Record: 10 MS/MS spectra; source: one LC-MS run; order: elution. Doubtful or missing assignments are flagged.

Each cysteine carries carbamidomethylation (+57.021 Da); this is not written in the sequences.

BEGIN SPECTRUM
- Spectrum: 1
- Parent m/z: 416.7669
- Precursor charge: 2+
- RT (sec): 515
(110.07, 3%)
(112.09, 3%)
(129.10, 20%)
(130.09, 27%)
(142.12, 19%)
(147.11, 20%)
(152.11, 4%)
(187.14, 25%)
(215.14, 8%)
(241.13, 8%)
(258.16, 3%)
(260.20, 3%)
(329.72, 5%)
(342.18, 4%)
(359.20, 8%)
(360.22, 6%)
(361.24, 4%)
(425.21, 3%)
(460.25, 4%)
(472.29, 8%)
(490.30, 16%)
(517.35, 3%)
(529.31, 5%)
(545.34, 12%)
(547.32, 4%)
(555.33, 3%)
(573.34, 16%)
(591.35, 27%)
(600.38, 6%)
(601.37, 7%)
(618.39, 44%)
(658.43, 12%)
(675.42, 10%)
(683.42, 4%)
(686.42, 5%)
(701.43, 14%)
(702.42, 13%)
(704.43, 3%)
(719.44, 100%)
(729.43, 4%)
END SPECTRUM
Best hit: ITTRTLK (0.98)
Formula: C36H69N11O11
Error: +1.7 ppm
Bond coverage: 6 of 6
Protein match: Proteasome subunit beta type-3 (Psmb3, Q9R1P1)
Organism: Mus musculus
Order not fixed by the main ion series: none
Annotated peaks:
- imm R-NH3, 112.09
- y1-H2O+, 129.10
- y1-NH3+, 130.09
- y1+, 147.11
- a2+, 187.14
- b2+, 215.14
- internal TR, 258.16
- y2+, 260.20
- internal TTR, 359.20
- y6++, 360.22
- y3+, 361.24
- internal TTRT, 460.25
- b4+, 472.29
- y4+, 517.35
- a5+, 545.34
- b5-H2O+, 555.33
- b5+, 573.34
- y5-H2O+, 600.38
- y5-NH3+, 601.37
- y5+, 618.39
- a6+, 658.43
- b6+, 686.42
- y6-H2O+, 701.43
- y6-NH3+, 702.42
- y6+, 719.44

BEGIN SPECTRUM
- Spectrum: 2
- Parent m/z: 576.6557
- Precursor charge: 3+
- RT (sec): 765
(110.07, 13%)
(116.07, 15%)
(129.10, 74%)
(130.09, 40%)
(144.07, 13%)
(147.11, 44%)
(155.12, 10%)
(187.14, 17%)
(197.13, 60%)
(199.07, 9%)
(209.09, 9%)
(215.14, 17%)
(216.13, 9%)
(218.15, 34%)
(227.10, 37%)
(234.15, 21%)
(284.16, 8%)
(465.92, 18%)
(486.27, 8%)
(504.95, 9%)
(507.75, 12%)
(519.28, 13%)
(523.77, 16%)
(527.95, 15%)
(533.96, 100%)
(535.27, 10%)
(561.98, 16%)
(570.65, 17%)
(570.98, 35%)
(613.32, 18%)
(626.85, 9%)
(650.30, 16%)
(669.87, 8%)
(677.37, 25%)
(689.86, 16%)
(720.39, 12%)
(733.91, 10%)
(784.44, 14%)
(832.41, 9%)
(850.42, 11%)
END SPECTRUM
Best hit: no peptide assigned

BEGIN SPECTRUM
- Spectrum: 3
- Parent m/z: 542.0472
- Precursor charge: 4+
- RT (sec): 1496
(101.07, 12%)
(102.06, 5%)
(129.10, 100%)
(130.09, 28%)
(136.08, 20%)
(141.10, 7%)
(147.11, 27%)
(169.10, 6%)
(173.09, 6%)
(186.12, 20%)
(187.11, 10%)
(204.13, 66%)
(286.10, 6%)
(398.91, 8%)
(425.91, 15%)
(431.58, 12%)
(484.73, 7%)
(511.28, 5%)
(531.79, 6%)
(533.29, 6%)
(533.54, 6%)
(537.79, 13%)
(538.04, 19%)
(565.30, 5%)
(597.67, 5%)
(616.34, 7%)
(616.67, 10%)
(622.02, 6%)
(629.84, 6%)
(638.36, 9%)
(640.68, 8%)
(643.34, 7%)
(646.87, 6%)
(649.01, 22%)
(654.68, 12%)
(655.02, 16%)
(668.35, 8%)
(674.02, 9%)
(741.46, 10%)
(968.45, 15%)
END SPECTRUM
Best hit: unassigned

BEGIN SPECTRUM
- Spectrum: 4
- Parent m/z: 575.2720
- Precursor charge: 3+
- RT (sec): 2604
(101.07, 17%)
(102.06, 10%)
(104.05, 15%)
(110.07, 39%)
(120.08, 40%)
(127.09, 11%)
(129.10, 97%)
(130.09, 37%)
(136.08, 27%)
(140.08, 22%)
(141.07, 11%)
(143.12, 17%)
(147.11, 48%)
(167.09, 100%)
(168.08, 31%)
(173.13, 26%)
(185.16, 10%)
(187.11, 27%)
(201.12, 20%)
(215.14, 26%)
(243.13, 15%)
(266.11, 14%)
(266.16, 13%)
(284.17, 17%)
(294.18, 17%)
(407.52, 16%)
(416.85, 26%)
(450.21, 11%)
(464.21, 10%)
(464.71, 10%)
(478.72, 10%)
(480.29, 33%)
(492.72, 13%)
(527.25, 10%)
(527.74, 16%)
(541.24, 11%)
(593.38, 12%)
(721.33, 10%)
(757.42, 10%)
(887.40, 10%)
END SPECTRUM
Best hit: QPCPYGKKCTYGHK (0.60)
Annotated peaks:
- a1+, 101.07
- imm H, 110.07
- y1-H2O+, 129.10
- y1-NH3+, 130.09
- imm Y, 136.08
- y1+, 147.11
- y2-H2O+, 266.16
- y2+, 284.17

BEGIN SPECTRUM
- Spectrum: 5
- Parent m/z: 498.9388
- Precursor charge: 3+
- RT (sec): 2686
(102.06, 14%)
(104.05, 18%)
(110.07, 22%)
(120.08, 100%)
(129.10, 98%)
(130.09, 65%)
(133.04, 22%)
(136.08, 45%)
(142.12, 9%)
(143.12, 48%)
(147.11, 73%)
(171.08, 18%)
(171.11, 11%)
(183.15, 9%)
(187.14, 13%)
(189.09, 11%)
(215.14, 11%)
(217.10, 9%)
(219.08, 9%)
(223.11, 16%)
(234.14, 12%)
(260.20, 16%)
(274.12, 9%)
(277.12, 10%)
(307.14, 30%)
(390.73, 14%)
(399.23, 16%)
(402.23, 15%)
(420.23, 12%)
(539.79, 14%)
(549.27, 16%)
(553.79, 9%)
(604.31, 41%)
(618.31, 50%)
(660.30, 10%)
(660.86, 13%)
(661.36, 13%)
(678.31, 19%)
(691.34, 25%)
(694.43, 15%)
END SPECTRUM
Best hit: RIEPQRYYELK (0.80)
Annotated peaks:
- imm E, 102.06
- y1-H2O+, 129.10
- y1-NH3+, 130.09
- imm Y, 136.08
- y1+, 147.11
- y2+, 260.20
- b6++, 390.73
- b3+, 399.23
- y8-H2O++, 539.79
- b8++, 553.79
- y9-H2O++, 604.31
- b9++, 618.31
- y10-H2O++, 660.86

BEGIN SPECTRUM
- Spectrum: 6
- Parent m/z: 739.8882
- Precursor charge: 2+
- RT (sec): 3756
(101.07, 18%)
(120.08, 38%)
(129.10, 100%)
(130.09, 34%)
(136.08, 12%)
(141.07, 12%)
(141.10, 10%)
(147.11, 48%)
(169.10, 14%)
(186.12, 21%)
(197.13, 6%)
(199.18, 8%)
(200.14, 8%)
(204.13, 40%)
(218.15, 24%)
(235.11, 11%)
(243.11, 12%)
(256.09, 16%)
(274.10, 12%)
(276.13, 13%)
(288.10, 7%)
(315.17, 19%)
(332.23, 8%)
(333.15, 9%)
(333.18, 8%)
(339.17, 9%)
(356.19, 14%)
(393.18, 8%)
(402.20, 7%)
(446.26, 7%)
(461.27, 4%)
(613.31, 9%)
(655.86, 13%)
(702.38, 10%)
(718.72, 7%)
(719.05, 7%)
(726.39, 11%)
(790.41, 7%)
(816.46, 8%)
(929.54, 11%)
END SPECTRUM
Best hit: unknown

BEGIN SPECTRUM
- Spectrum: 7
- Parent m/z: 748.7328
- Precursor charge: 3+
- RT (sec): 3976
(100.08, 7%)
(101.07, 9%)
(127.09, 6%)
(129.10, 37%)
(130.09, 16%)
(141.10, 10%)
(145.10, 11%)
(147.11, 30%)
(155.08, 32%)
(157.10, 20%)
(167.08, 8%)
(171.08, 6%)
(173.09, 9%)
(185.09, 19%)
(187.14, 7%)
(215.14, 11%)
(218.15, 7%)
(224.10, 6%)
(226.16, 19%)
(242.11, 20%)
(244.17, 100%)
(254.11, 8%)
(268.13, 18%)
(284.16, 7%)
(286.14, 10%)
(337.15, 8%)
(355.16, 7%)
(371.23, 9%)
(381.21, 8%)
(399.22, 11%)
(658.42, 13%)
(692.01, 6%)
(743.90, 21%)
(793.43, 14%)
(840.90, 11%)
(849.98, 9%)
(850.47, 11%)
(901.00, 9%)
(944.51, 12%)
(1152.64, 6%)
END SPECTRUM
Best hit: no peptide assigned

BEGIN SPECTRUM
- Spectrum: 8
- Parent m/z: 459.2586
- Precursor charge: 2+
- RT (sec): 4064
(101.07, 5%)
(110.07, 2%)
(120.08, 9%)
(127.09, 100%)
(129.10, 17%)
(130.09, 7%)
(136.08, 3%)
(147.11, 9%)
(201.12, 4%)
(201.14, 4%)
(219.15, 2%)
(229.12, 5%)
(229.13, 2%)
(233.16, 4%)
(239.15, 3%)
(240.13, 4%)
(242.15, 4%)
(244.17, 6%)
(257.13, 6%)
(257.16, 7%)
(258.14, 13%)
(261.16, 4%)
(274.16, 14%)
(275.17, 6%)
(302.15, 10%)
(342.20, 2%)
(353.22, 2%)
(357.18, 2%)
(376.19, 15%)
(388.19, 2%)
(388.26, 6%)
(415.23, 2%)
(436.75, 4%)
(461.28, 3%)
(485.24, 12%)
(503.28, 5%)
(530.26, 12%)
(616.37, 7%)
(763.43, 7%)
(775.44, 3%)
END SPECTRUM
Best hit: EKVKGGDGK (0.40) / FVEIPGQK (0.05)
Annotated peaks (first sequence):
- y1-H2O+, 129.10
- y1-NH3+, 130.09
- y1+, 147.11
- b2-H2O+, 240.13
- b2+, 258.14
- y4+, 376.19

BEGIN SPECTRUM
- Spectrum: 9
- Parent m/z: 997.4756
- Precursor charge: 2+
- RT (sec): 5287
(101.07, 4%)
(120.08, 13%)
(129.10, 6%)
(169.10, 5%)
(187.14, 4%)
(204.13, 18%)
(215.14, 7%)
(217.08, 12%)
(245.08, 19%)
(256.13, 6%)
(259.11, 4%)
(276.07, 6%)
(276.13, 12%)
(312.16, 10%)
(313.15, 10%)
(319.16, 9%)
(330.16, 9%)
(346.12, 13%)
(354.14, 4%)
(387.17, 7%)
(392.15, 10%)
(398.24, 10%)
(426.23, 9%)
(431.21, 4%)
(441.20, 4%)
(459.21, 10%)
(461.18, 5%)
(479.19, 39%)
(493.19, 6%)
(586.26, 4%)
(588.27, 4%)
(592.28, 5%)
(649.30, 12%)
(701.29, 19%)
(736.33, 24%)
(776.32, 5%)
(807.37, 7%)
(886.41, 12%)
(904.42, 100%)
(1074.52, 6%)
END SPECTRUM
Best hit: unknown
A peptide near this m/z would explain some peaks: LTDEFQANGIPASGICDGK (2+, m/z 996.97): y2+ 204.13, b2+ 215.14, y3+ 319.16, b3+ 330.16, b4+ 459.21, y4+ 479.19, y5+ 592.28, y6+ 649.30, y7+ 736.33, y8+ 807.37, y9+ 904.42, y11+ 1074.52

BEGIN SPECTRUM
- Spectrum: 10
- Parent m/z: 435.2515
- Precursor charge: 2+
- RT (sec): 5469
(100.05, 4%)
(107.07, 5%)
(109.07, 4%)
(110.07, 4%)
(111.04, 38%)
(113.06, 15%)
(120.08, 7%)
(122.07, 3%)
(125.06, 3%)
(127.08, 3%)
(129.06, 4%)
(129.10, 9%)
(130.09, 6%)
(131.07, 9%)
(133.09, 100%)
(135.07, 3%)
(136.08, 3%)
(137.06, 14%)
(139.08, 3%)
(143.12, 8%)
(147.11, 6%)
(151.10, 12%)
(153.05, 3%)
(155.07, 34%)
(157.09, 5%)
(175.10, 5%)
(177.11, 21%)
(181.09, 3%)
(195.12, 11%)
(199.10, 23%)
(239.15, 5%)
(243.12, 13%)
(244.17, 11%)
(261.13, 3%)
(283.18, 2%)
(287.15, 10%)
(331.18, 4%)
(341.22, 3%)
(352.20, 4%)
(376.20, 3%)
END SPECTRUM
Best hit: KMAPTPPK (0.30)
Annotated peaks:
- y1-H2O+, 129.10
- y1-NH3+, 130.09
- y1+, 147.11
- y2+, 244.17
- b3+, 331.18
- y3+, 341.22

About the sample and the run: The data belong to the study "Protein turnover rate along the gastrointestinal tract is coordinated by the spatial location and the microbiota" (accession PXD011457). The analysed material came from Mus musculus. The sample: fraction: SAX fraction pH 11. Proteolysis was carried out with trypsin. Fragmented by HCD.